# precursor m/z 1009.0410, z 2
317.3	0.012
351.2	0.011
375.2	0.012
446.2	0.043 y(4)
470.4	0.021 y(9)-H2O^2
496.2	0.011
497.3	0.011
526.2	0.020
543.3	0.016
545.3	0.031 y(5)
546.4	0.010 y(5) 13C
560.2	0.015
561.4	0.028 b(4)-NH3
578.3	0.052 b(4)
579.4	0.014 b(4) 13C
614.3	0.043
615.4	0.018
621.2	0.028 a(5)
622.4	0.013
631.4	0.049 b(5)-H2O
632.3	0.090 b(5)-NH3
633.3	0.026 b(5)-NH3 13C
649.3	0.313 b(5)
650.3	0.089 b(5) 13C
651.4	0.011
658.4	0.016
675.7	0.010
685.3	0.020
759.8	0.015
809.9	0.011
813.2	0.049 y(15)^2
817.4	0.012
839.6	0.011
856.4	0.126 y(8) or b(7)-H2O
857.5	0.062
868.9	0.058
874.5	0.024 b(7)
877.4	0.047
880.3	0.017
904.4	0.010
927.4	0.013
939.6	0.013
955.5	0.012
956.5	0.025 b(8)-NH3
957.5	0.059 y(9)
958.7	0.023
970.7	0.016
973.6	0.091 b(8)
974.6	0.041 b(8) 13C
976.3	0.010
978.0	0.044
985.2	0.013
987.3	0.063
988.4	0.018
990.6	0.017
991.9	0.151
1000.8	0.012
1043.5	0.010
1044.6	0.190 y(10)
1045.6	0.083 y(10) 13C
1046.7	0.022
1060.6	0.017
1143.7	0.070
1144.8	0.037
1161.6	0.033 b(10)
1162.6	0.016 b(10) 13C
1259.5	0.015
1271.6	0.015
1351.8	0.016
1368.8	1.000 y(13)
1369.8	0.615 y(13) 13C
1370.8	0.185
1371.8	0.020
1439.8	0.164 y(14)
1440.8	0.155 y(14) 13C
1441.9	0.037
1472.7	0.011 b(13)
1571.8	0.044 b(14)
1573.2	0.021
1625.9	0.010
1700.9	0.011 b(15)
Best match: YTQK(+57.02)APQVSTPTLVEAAR
Posterior probability: 90%
Mods: carbamidomethylation on K4; Chemical formula: C88H145N25O29; Monoisotopic mass: 2016.0640 Da; Share of listed intensity explained: 72%; Protein match: Albumin (Alb, P07724); Location: 435-452; Measured neutral mass: 2016.067 Da; Stretches of unproven order: Y1-Q3, P6-Q7, P11-L13, A16-R18

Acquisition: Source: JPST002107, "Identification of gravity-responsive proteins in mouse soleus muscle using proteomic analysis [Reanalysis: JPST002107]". Sample from Mus musculus. Proteolysis was carried out with trypsin. MS/MS on LTQ Orbitrap Elite, fragmentation by CID. Expect fragment mass errors of up to 0.5 m/z.